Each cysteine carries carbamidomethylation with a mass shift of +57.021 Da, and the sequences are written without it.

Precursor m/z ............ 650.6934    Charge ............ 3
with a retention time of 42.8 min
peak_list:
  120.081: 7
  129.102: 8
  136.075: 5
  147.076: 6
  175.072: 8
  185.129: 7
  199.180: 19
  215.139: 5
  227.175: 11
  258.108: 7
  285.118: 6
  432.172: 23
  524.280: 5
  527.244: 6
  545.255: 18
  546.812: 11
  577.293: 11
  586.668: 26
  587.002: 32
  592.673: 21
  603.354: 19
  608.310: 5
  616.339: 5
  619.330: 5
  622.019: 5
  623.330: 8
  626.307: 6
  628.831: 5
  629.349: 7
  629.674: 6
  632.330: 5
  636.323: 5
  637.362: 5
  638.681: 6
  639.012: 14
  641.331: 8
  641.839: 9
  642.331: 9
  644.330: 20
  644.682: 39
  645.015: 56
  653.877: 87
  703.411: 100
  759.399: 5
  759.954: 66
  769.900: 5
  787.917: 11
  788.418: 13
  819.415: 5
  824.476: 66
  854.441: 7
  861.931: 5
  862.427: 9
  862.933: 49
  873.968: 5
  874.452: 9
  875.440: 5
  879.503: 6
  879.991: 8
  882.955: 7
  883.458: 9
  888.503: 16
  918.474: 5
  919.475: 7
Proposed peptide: SSQELVTLNVGGKIFTTR
Confidence: confident, 99%
Other contenders: none in contention
PTMs: none; Formula: C85H144N24O28; Theoretical neutral mass: 1949.0582 Da; Precursor mass error: +0.1 ppm; Matched intensity: 62%; Observed mass: 1949.058 Da; Residues the ladder does not order: N9-V10, G11-K13, F15-R18
Annotation:
524.280,y4
637.362,y5
879.503,y8
546.812,y10 2+
603.354,y11 2+
653.877,y12 2+
703.411,y13 2+
759.954,y14 2+
824.476,y15 2+
888.503,y16 2+
592.673,y16 3+
175.072,b2
432.172,b4
545.255,b5
644.330,b6
879.991,y16-NH3 2+
285.118,b3-H2O
527.244,b5-H2O
626.307,b6-H2O
147.076,a2
644.682,precursor-H2O 3+
645.015,precursor-NH3 3+
215.139,internal TL
258.108,internal QE
120.081,imm(F)

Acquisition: Recorded for this sample: run type: standard. Fragmentation was carried out by HCD. These are synthetic peptides, not a digest.